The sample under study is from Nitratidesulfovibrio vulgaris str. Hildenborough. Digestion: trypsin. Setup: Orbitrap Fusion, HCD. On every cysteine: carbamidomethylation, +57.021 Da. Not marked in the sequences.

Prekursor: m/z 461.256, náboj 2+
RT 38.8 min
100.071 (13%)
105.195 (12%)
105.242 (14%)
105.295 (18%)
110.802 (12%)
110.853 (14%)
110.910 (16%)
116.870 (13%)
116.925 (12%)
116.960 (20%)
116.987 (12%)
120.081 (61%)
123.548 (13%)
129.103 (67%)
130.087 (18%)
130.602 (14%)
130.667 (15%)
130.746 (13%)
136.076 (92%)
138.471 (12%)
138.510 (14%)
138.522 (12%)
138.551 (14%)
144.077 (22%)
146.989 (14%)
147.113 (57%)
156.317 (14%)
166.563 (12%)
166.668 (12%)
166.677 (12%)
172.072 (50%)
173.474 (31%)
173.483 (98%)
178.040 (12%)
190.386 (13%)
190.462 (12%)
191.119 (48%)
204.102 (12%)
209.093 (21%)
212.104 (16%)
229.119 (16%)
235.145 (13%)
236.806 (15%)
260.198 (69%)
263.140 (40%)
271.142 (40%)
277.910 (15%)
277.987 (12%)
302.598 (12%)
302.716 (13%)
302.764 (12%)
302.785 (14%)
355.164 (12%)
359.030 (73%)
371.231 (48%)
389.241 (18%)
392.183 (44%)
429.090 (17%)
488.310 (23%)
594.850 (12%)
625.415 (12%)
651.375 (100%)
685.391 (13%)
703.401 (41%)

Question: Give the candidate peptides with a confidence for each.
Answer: NGVYVELK, confident

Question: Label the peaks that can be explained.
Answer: y1 (147.113), y2 (260.198), y3 (389.241), y4 (488.310), y5 (651.375), b2 (172.072), b3 (271.142), y1-H2O (129.103), y1-NH3 (130.087), y3-H2O (371.231), a2 (144.077), int(YVE) (392.183), imm Y (136.076)

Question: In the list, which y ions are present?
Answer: y1, y2, y3, y4 and y5.